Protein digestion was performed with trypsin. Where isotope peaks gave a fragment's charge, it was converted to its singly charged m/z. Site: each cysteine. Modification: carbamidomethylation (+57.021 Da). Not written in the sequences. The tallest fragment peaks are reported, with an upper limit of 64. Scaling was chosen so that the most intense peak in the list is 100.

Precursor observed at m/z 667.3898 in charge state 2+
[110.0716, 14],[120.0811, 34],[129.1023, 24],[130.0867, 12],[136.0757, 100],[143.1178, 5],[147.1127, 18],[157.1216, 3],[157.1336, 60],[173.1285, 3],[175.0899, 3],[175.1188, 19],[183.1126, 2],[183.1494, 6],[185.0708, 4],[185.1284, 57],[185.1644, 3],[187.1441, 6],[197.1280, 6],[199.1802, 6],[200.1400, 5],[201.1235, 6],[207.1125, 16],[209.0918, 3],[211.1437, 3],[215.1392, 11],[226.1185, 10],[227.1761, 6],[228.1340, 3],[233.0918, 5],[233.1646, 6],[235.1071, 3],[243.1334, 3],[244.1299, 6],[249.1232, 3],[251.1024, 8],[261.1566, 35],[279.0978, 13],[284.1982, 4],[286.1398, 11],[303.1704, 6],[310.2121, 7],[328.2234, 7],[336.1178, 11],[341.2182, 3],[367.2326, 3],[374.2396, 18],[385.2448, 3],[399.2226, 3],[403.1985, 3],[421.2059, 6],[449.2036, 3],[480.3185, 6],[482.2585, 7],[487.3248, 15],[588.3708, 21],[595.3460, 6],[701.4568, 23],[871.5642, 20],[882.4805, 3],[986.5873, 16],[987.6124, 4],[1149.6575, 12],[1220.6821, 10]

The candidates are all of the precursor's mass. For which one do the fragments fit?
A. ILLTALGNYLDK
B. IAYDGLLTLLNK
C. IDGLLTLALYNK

IAYDGLLTLLNK, option B.

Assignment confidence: 99%
Explained peaks: {"y1-H2O": 129.1023, "y1-NH3": 130.0867, "immonium Y": 136.0757, "y1": 147.1127, "a2": 157.1336, "b2": 185.1284, "internal LT-CO": 187.1441, "internal LT-H2O": 197.1280, "internal LL-CO": 199.1802, "internal LN-CO": 200.1400, "internal AY-CO": 207.1125, "internal LT": 215.1392, "internal LL": 227.1761, "internal LN": 228.1340, "internal AY": 235.1071, "y2-NH3": 244.1299, "internal YD-CO": 251.1024, "y2": 261.1566, "internal YD": 279.0978, "internal GLL": 284.1982, "internal DGL": 286.1398, "internal LLT-H2O": 310.2121, "internal LLT": 328.2234, "internal YDG": 336.1178, "internal LLN": 341.2182, "y3": 374.2396, "internal GLLT": 385.2448, "internal DGLL": 399.2226, "internal YDGL": 449.2036, "y4": 487.3248, "y5": 588.3708, "y6": 701.4568, "y8": 871.5642, "y9": 986.5873, "y10": 1149.6575, "y11": 1220.6821}